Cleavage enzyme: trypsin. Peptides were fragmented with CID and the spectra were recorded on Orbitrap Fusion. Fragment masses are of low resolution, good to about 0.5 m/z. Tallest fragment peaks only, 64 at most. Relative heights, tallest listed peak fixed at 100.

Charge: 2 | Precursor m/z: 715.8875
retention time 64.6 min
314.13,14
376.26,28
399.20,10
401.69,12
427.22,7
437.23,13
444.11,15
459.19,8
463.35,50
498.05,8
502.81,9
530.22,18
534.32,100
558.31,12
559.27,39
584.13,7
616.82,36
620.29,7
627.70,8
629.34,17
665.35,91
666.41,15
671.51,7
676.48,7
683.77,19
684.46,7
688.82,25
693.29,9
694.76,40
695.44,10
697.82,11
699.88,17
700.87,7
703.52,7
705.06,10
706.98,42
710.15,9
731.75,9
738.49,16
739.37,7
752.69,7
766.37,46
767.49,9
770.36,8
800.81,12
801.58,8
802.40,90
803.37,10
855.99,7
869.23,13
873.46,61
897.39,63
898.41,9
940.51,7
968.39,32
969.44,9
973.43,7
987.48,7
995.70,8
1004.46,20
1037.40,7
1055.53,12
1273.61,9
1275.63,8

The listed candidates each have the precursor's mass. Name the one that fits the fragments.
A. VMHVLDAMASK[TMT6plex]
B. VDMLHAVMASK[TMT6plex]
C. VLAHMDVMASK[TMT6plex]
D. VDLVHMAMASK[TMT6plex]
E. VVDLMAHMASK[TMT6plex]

Answer: E, VVDLMAHMASK[TMT6plex].

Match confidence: confident, 99%
Peak identities:
314.13	b3
376.26	y1
399.20	a4
401.69	y5++
427.22	b4
437.23	y6++
463.35	y2
502.81	y7++
534.32	y3
558.31	b5
559.27	y8++
616.82	y9++
629.34	b6
665.35	y4
666.41	y4 M+1
706.98	p-H2O++
766.37	b7
767.49	b7 M+1
802.40	y5
803.37	y5 M+1
873.46	y6
897.39	b8
898.41	b8 M+1
940.51	a9
968.39	b9
969.44	b9 M+1
987.48	y7-NH3
1004.46	y7
1037.40	b10-H2O
1055.53	b10